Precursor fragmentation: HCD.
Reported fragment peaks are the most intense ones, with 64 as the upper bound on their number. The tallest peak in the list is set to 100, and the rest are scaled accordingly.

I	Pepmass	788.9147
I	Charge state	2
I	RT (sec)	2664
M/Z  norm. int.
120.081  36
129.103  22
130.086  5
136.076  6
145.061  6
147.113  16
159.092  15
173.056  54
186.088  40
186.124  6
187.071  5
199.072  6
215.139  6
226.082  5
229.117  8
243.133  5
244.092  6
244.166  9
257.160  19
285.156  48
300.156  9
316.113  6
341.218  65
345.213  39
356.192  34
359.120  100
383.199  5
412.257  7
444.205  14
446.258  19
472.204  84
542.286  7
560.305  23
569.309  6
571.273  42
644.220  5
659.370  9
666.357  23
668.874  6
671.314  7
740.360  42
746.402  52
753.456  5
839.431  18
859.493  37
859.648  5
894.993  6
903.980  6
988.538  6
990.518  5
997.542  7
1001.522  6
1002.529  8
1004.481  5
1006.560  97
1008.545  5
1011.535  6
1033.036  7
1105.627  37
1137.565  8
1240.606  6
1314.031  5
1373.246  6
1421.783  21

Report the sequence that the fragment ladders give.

The precursor, m/z 788.9147 with charge state 2+, has neutral mass 1575.815 Da.

With water plus a proton (19.018) as the starting point, the y ladder from the C-terminus reads:
y1 147.113: +128.095 = K
y3 345.213: +198.100 = possibly P + T (order not shown)
y4 446.258: +101.045 = T
y5 560.305: +114.047 = N
y6 659.370: +99.065 = V
y7 746.402: +87.032 = S
y8 859.493: +113.091 = L/I
y9 1006.560: +147.067 = F
y10 1105.627: +99.067 = V
How far from the last y ion to MH+? 471.20 = a gap of unknown composition

b ladder from the N-terminus, baseline proton = 1.007:
b 173.056: +172.049 = possibly D + G (order not shown)
b 244.092: +71.036 = A
b 359.120: +115.028 = D
b 472.204: +113.084 = L/I
b 571.273: +99.069 = V

Putting the steps together: {172.049}ADLVFLSVNT{198.100}K. This is not a full sequence. I and L are not distinguished.

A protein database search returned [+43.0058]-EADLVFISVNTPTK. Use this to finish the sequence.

172.049 Da is [+43.0058]-E, whose residues add up to 172.048.
198.100 Da is PT, whose residues add up to 198.100.
The peptide's calculated mass is 1575.814 Da.

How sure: almost certain
What each peak is: 359.120 b3, 1006.560 y9, 472.204 b4, 173.056 b1, 746.402 y7, 571.273 b5, 345.213 y3, 1105.627 y10, 859.493 y8, 120.081 imm(F), 560.305 y5, 129.103 y1-H2O, 446.258 y4, 147.113 y1, 300.156 internal ADL, 659.370 y6, 229.117 internal DL, 988.538 y9-H2O, 145.061 a1, 244.092 b2, 187.071 internal AD, 130.086 y1-NH3, 226.082 b2-H2O